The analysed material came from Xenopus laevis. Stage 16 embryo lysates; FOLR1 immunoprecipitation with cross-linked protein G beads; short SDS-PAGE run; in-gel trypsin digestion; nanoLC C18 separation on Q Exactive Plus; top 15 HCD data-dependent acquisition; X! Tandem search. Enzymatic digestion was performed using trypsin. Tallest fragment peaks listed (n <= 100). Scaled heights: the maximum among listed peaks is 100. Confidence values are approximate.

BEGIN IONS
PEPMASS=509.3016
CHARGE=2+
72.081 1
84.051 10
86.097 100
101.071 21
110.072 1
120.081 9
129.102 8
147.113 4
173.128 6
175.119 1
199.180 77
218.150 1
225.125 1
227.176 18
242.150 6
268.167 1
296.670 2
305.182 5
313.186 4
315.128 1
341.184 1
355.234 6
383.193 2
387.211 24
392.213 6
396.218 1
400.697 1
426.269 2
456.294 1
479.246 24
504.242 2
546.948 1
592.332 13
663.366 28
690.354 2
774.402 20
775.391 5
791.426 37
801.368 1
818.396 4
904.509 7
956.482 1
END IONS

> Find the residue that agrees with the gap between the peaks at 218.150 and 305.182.
The separation is 87.032, consistent with serine (S) at residue mass 87.032.

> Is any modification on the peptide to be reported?
None.

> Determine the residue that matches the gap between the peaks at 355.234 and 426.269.
A residue mass of 71.037, that of alanine (A), matches the observed gap of 71.035.

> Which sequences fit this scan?
#1 IIQAISSSAK: confident

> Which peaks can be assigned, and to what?
L/I immonium 86.097, Q immonium 101.071, y1-H2O 129.102, y1 147.113, a2 199.180, y2 218.150, b2 227.176, int IQ 242.150, y6++ 296.670, y3 305.182, int IQA 313.186, b3 355.234, y8-H2O++ 387.211, y4 392.213, y8++ 396.218, b4 426.269, y5 479.246, y6 592.332, y7 663.366, y8-NH3 774.402, y8 791.426, y9 904.509

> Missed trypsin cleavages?
No.

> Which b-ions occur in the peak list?
b2, b3 and b4.

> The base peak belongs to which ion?
m/z: 86.097 | Ion: L/I immonium | Description: the immonium ion of leucine or isoleucine